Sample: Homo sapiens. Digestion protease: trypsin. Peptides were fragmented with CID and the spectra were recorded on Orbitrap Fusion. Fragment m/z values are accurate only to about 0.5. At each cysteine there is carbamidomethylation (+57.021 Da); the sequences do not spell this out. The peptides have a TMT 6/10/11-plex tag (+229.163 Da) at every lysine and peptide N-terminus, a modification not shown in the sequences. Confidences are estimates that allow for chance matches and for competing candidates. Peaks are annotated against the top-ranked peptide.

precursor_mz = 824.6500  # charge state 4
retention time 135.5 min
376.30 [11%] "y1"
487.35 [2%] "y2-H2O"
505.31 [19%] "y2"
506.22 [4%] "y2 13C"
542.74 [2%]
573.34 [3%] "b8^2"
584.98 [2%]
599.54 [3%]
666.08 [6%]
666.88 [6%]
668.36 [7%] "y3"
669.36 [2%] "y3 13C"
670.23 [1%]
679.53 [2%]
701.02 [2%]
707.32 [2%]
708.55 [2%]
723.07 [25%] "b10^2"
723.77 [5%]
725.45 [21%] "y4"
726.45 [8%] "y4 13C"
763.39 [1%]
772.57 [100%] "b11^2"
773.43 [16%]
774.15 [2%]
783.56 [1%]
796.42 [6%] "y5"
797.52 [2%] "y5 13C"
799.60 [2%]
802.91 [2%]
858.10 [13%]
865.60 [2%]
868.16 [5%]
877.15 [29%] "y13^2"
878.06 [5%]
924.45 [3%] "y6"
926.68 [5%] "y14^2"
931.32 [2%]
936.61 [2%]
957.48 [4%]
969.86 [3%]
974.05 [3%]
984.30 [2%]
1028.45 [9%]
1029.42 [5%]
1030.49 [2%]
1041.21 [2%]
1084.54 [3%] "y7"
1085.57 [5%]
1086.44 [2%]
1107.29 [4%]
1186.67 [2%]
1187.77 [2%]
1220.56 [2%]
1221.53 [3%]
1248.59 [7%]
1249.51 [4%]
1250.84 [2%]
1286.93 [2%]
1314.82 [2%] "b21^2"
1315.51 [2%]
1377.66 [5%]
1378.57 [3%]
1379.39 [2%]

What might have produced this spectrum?
M[+15.9949]HCAVDGEWLVPIGQCLCQAGYEK (confident)

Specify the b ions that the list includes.
b8, b10, b11 and b21.

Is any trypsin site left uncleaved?
Zero.

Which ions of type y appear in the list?
y1, y2, y3, y4, y5, y6, y7, y13 and y14.